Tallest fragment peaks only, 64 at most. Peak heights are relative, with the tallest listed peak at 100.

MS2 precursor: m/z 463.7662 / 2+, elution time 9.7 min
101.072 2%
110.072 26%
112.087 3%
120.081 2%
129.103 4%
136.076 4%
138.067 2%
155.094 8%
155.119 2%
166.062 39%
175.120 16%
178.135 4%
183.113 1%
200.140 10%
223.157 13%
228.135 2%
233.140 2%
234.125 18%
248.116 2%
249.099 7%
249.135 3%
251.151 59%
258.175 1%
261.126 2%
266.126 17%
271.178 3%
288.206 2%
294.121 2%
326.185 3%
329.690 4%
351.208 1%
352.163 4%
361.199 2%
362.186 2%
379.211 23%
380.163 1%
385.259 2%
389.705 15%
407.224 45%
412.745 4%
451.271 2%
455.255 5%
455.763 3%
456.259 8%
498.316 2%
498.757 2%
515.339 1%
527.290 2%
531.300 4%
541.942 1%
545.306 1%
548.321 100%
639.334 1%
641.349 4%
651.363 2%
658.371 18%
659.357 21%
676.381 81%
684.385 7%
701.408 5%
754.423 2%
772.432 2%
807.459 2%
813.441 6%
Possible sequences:
  IHQPYLR (99%)
Mods: none
Formula: C43H67N13O10
Calculated monoisotopic mass: 925.5134 Da
Precursor error: +4.8 ppm
Share of listed intensity explained: 68%
Cleavages seen: 6 of 6
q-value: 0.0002
Protein: 3'-5' exoribonuclease YhaM (DEACI_0892, A0A8S0X3N2)
Protein positions: 153-159
Precursor neutral mass: 925.518 Da
Explained peaks:
- 548.321: y4
- 676.381: y5
- 251.151: b2
- 407.224: y6 2+
- 110.072: imm. H
- 379.211: b3
- 659.357: y5-NH3
- 266.126: int HQ
- 175.120: y1
- 223.157: a2
- 813.441: y6
- 455.255: precursor-NH3 2+
- 531.300: y4-NH3
- 136.076: imm. Y
- 112.087: imm. R-NH3
- 271.178: y2-NH3
- 361.199: b3-H2O
- 288.206: y2
- 362.186: b3-NH3
- 451.271: y3
- 261.126: int PY
- 101.072: imm. Q
- 233.140: b2-H2O
- 639.334: b5

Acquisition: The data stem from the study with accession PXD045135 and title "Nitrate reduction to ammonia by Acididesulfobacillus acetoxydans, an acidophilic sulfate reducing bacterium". The biological material was derived from Acididesulfobacillus acetoxydans. Conditions of this sample: strain: DSM 29876; material: cells; medium: anoxic basal medium with glycerol and yeast extract; time: mid-exponential phase; treatment: nitrate as electron acceptor (20 mM nitrate). Digested with trypsin. Measured on Orbitrap Exploris 480 (HCD).